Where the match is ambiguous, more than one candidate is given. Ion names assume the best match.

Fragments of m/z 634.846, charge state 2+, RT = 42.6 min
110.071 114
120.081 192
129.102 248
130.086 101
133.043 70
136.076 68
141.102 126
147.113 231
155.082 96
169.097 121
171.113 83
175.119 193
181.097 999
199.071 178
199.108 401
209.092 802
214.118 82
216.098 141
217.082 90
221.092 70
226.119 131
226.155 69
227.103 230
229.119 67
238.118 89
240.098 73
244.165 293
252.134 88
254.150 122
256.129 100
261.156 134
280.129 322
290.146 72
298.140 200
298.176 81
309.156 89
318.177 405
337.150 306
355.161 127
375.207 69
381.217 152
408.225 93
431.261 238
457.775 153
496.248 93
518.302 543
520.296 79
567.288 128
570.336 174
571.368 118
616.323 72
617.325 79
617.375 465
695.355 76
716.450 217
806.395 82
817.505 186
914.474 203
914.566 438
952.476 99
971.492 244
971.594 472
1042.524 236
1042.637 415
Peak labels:
y1	147.113
y3	261.156
y4	318.177
y5	431.261
b2	227.103
b3	298.140
b4	355.161
y1-H2O	129.102
y1-NH3	130.086
b2-H2O	209.092
b3-H2O	280.129
b4-H2O	337.150
a2	199.108
int PAG	226.119
int GPT-H2O	238.118
int GPT	256.129
int PTV	298.176
Proposed sequence: (+42.01)-SPAGPTVVSIGGGK (0.99)
Calculated mass: 1267.6772 Da
Cleavages seen: 7 of 13
From protein: Dopamine beta-hydroxylase (DBH, P09172)
Location: 603-616
Species: Homo sapiens
Residues the ladder does not order: S1-P2, P5-S9

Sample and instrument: Sample organism: Homo sapiens. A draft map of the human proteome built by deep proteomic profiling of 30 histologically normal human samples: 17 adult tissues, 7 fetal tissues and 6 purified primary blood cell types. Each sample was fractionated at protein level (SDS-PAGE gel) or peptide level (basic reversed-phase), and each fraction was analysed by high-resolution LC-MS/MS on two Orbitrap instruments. The sample: clinical group: histologically normal; time: adult; material: adrenal gland; extract: SDS-PAGE gel protein fractionation; method: gel fractionation, LTQ Orbitrap Elite; fraction: 10. Digest: trypsin. The technique used to fragment the peptides was HCD.